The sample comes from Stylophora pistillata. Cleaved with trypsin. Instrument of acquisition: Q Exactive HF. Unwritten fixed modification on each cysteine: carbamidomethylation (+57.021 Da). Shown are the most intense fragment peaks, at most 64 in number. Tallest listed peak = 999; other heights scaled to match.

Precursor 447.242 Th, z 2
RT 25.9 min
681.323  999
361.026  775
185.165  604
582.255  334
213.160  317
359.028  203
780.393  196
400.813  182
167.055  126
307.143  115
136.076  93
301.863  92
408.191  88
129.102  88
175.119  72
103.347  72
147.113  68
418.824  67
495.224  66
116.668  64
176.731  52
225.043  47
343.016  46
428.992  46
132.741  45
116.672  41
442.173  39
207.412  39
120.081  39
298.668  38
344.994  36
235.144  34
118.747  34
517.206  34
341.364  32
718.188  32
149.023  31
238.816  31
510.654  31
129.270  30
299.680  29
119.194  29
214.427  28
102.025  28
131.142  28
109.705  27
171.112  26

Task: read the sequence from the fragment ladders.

Precursor at m/z 447.242 and 2+, hence neutral mass 892.469 Da.

y series read C-terminus first; origin at water plus a proton (19.018):
y1 147.113: +128.095 = K
y2 307.143: +160.030 = C(+57.02)
y3 408.191: +101.048 = T
y4 495.224: +87.033 = S
y5 582.255: +87.031 = S
y6 681.323: +99.068 = V
y7 780.393: +99.070 = V
Delta (MH+ - last y): 113.08 = L/I

Matched peptide: IVVSSTCK. Calculated mass: 892.469 Da. The mass differences alone cannot distinguish L from I.

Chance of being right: 99%
Marked peaks: {"y1-H2O": 129.10, "y1": 147.11, "a2": 185.17, "b2": 213.16, "y2": 307.14, "y3": 408.19, "y4": 495.22, "y5": 582.26, "y6": 681.32, "y7": 780.39}